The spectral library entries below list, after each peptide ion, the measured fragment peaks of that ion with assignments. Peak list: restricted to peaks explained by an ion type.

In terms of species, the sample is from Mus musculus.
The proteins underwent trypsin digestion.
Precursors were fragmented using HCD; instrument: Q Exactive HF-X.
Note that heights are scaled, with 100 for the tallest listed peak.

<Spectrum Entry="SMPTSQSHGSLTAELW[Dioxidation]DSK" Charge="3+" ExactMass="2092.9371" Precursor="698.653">
<mzs>191.085 234.145 938.437 349.172 549.228 147.113 598.777 680.323 881.407 880.404 638.288 219.080 929.428 1238.589 889.915 809.373 567.240 216.134 863.389 839.391</mzs>
<intensities>100 83 40 38 34 33 28 25 25 24 20 20 20 18 18 17 15 12 12 12</intensities>
<annotation>"a2" "y2" "y17^2+" "y3" "y4-H2O" "y1" "b12-H2O^2+" "y5" "y16-NH3^2+" "y7" "internal PTSQSH" "b2" "y17-H2O^2+" "y11" "y16^2+" "y6" "y4" "y2-H2O" "y7-NH3" "y15^2+"</annotation>
</Spectrum>
Probability: 90%

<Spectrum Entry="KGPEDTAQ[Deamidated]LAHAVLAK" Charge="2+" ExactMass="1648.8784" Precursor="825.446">
<mzs>129.102 218.150 660.337 331.234 761.404 147.113 1012.490 1319.652 816.933 716.880 130.087 828.383 752.393 200.140 1132.526 816.442 1432.728 283.177 527.251 1503.774 941.461</mzs>
<intensities>100 85 74 68 56 48 37 32 27 21 20 20 17 16 16 15 14 14 13 13 10</intensities>
<annotation>"y1-H2O" "y2" "b13^2+" "y3" "y15^2+" "y1" "b10" "b13" "p-NH3^2+" "b14^2+" "y1-NH3" "b8" "b15^2+" "y2-H2O" "b11-NH3" "p-H2O^2+" "b14" "b3" "b5" "b15" "b9"</annotation>
</Spectrum>
Probability: 98%

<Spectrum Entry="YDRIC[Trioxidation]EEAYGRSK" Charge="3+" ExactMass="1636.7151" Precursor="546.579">
<mzs>136.076 610.330 447.267 681.367 435.199 548.282 129.102 737.833 341.186 305.667 396.701 405.708 461.222 520.289 147.113 828.311 385.218 810.410 410.087 680.320 281.043 470.228 430.242 130.086 234.147 392.078 939.448 728.830 272.136 224.138 251.101</mzs>
<intensities>100 67 61 56 49 46 35 31 29 25 21 19 16 14 13 13 11 11 10 9 8 8 8 8 8 8 7 6 6 5 5</intensities>
<annotation>"immonium Y" "y5" "y4" "y6" "b3" "b4" "y1-H2O" "y12^2+" "y6^2+" "y5^2+" "y7-H2O^2+" "y7^2+" "y8-H2O^2+" "a4" "y1" "b6" "internal DRI" "y7" "internal C[Trioxidation]EE" "y11^2+" "internal C[Trioxidation]E" "y8^2+" "y4-NH3" "y1-NH3" "y2" "internal C[Trioxidation]EE-H2O" "y8" "y12-H2O^2+" "internal DR" "y4^2+" "a2"</annotation>
</Spectrum>
Probability: 90%